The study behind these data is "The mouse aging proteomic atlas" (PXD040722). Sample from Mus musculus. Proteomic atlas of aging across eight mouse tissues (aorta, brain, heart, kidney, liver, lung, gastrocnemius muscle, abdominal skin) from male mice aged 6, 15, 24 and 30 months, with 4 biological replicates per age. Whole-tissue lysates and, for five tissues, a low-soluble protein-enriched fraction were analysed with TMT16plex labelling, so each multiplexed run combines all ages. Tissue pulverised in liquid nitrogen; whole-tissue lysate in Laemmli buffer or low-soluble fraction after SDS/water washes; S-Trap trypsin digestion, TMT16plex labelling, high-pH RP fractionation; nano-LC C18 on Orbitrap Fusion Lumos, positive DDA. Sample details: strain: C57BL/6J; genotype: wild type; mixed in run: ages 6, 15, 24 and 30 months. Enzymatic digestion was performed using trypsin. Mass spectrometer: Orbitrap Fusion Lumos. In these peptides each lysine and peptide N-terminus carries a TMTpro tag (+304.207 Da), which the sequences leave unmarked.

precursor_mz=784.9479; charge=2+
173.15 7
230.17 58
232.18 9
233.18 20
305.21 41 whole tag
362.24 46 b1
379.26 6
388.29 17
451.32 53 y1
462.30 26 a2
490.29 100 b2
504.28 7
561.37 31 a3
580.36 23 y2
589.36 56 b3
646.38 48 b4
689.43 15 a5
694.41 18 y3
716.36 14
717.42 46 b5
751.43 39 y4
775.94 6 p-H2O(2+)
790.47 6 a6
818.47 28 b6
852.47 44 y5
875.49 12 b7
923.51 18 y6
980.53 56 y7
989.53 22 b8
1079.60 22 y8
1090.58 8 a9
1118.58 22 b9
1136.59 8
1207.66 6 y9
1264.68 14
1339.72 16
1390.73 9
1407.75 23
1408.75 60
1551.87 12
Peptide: GQVGATGNEK
Assignment confidence: 0.99
Modified residues: only the fixed ones
Formula: C54[13C]14H115N15[15N]4O22
Explained intensity: 74%
From protein: Myosin light chain kinase, smooth muscle (Mylk, Q6PDN3)
Protein positions: 1102-1111
Taxon: Mus musculus